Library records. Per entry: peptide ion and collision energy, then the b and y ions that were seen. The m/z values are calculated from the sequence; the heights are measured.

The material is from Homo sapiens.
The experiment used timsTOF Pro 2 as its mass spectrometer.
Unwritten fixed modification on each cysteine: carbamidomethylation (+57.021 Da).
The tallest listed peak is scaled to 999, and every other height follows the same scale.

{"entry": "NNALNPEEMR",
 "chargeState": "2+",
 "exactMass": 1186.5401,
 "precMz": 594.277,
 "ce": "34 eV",
 "x": [229.093, 300.130, 306.159, 564.245, 661.297, 775.340, 888.424, 959.461],
 "height": [721, 999, 417, 434, 869, 825, 339, 495],
 "annotation": ["b2+", "b3+", "y2+", "y4+", "y5+", "y6+", "y7+", "y8+"]}

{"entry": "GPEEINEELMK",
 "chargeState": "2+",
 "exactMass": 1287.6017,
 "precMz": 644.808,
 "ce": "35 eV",
 "x": [284.124, 391.237, 413.167, 520.280, 526.251, 649.323, 763.365, 769.336, 876.450, 898.379, 1005.492, 1134.535, 1142.503],
 "height": [206, 628, 793, 999, 546, 937, 865, 237, 711, 124, 587, 402, 494],
 "annotation": ["b3+", "y3+", "b4+", "y4+", "b5+", "y5+", "y6+", "b7+", "y7+", "b8+", "y8+", "y9+", "b10+"]}

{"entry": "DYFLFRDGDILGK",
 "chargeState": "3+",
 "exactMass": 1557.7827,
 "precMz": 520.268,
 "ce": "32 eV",
 "x": [204.134, 279.098, 317.218, 426.166, 430.302, 437.243, 510.777, 567.319, 640.854, 686.318, 717.378, 873.479, 1014.468, 1020.547, 1242.579],
 "height": [640, 520, 436, 401, 999, 450, 478, 971, 654, 134, 289, 387, 77, 598, 281],
 "annotation": ["y2+", "b2+", "y3+", "b3+", "y4+", "y8++", "y9++", "y10++", "y11++", "b5+", "y7+", "y8+", "b8+", "y9+", "b10+"]}

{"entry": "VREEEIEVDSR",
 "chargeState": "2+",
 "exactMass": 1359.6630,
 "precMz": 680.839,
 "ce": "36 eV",
 "x": [256.177, 262.151, 476.246, 514.262, 605.289, 643.305, 718.373, 756.389, 847.416, 885.431, 976.458, 984.500, 1099.527, 1105.501],
 "height": [182, 863, 243, 193, 133, 196, 139, 176, 243, 139, 141, 38, 999, 436],
 "annotation": ["b2+", "y2+", "y4+", "b4+", "y5+", "b5+", "y6+", "b6+", "y7+", "b7+", "y8+", "b8+", "b9+", "y9+"]}

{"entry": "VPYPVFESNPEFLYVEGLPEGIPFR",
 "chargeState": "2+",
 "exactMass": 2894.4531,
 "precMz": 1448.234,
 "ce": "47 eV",
 "x": [419.240, 457.245, 556.313, 815.441, 919.456, 1033.499],
 "height": [967, 999, 741, 902, 758, 741],
 "annotation": ["y3+", "b4+", "b5+", "y7+", "b8+", "b9+"]}

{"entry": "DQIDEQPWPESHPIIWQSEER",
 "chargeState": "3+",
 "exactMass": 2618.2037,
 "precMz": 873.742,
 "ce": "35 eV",
 "x": [244.093, 357.177, 472.204, 520.236, 601.246, 647.831, 691.347, 729.305, 731.815, 804.394, 826.358, 834.374, 897.434, 945.960, 947.458, 1009.990, 1012.437, 1074.511, 1094.011, 1109.490, 1132.024, 1157.595, 1188.566],
 "height": [675, 441, 276, 462, 434, 455, 145, 999, 579, 262, 372, 331, 517, 469, 296, 531, 317, 531, 282, 551, 744, 372, 338],
 "annotation": ["b2+", "b3+", "b4+", "y4+", "b5+", "y10++", "y11++", "b6+", "b12++", "y13++", "b7+", "y6+", "y14++", "y15++", "y7+", "y16++", "b8+", "y17++", "b18++", "b9+", "y18++", "y9+", "y19++"]}

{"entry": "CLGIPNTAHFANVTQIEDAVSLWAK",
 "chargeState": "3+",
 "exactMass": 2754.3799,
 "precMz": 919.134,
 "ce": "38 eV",
 "x": [331.143, 404.229, 444.228, 445.243, 517.313, 604.345, 680.859, 698.346, 703.414, 748.869, 774.451, 869.441, 889.478, 964.997, 991.475, 1000.515, 1018.520, 1026.994, 1051.039, 1076.528, 1120.044, 1131.604, 1156.587, 1182.572, 1241.640, 1259.663, 1395.684],
 "height": [313, 179, 999, 278, 323, 184, 442, 373, 278, 477, 214, 432, 259, 249, 358, 586, 343, 253, 179, 45, 512, 229, 616, 328, 219, 45, 60],
 "annotation": ["b3+", "y3+", "b4+", "y8++", "y4+", "y5+", "y12++", "b13++", "y6+", "b14++", "y7+", "b16++", "y8+", "y17++", "b18++", "y18++", "y9+", "b19++", "y19++", "b20++", "b21++", "y10+", "y21++", "b11+", "y23++", "y11+", "b13+"]}

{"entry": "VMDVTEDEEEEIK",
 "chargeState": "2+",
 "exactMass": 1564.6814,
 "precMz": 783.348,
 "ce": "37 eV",
 "x": [346.143, 445.212, 518.282, 647.325, 675.302, 776.367, 891.394, 1020.437, 1121.484, 1220.553, 1335.580],
 "height": [999, 655, 376, 516, 634, 365, 408, 612, 924, 387, 687],
 "annotation": ["b3+", "b4+", "y4+", "y5+", "b6+", "y6+", "y7+", "y8+", "y9+", "y10+", "y11+"]}

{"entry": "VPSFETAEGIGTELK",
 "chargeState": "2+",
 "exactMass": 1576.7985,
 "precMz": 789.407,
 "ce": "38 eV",
 "x": [490.287, 547.309, 560.271, 660.393, 661.319, 717.414, 732.356, 846.457, 861.399, 917.494, 918.420, 1018.542, 1031.504, 1088.526, 1147.584, 1294.652, 1381.685],
 "height": [729, 486, 526, 648, 716, 999, 419, 621, 162, 823, 472, 580, 756, 635, 122, 122, 688],
 "annotation": ["y4+", "y5+", "b5+", "y6+", "b6+", "y7+", "b7+", "y8+", "b8+", "y9+", "b9+", "y10+", "b10+", "b11+", "y11+", "y12+", "y13+"]}

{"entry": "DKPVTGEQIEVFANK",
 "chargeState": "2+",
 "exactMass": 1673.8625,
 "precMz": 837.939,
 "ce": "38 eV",
 "x": [244.129, 332.193, 479.261, 541.298, 578.330, 598.320, 855.421, 948.515, 1097.547, 1134.579, 1196.616, 1414.721, 1431.748],
 "height": [737, 882, 999, 466, 611, 495, 87, 175, 213, 310, 815, 456, 562],
 "annotation": ["b2+", "y3+", "y4+", "b5+", "y5+", "b6+", "b8+", "y8+", "b10+", "y10+", "b11+", "b13+", "y13+"]}

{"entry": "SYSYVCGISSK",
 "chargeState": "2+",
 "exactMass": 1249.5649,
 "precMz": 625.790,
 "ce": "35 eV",
 "x": [251.103, 321.177, 338.135, 491.282, 501.198, 651.313, 750.381, 913.445, 1000.477],
 "height": [549, 434, 835, 761, 287, 999, 540, 303, 917],
 "annotation": ["b2+", "y3+", "b3+", "y5+", "b4+", "y6+", "y7+", "y8+", "y9+"]}

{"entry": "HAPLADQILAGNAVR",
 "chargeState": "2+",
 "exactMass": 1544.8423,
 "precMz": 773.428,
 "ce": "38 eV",
 "x": [209.103, 419.240, 490.277, 587.326, 605.304, 700.410, 733.363, 813.494, 941.553, 959.531, 1030.568, 1056.580, 1127.617, 1337.754],
 "height": [999, 339, 500, 450, 344, 255, 383, 322, 222, 205, 117, 239, 150, 461],
 "annotation": ["b2+", "b4+", "b5+", "y6+", "b6+", "y7+", "b7+", "y8+", "y9+", "b9+", "b10+", "y10+", "y11+", "y13+"]}

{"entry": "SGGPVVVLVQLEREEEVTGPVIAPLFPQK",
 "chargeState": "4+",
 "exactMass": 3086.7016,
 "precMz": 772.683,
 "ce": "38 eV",
 "x": [299.135, 365.218, 372.224, 398.203, 497.272, 519.293, 555.340, 596.340, 632.377, 709.424, 729.429, 796.936, 800.466, 861.457, 913.551, 961.515, 1049.635, 1109.672, 1166.693, 1267.741],
 "height": [817, 777, 904, 523, 380, 658, 523, 333, 293, 555, 999, 666, 531, 198, 333, 856, 365, 174, 246, 71],
 "annotation": ["b4+", "y6++", "y3+", "b5+", "b6+", "y4+", "y10++", "b7+", "y5+", "b8+", "y6+", "b15++", "y7+", "b16++", "y8+", "b18++", "b11+", "y10+", "y11+", "y12+"]}

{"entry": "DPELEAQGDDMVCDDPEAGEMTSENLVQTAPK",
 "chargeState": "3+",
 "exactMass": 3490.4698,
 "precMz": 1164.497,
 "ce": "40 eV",
 "x": [416.250, 544.309, 584.256, 643.377, 655.293, 783.352, 840.373, 870.504, 901.435, 1016.462, 1086.579, 1096.478, 1211.532, 1300.536, 1318.667],
 "height": [481, 472, 111, 592, 546, 240, 268, 666, 749, 999, 481, 435, 629, 444, 481],
 "annotation": ["y4+", "y5+", "b5+", "y6+", "b6+", "b7+", "b8+", "y8+", "y17++", "y19++", "y10+", "y20++", "y22++", "b12+", "y12+"]}